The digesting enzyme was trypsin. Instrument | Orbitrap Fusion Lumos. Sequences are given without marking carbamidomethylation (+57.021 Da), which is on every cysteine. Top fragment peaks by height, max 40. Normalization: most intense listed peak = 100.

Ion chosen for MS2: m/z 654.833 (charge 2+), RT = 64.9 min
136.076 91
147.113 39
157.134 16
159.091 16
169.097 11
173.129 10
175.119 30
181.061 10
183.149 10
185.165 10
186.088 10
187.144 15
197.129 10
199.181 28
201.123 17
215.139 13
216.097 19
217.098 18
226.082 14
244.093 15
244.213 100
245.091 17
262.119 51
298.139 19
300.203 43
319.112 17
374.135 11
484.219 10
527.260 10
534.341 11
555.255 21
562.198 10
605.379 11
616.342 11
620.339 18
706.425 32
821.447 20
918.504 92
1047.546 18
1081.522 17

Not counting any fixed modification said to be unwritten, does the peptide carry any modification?
No, there is none to report.

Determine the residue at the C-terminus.
Arginine (R).

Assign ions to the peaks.
- 175.119: y1
- 534.341: y4
- 605.379: y5
- 706.425: y6
- 821.447: y7
- 918.504: y8
- 1047.546: y9
- 262.119: b2
- 245.091: b2-17
- 374.135: b3-17

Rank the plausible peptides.
FNEPDTAFLVR [0.99]

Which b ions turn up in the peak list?
b2.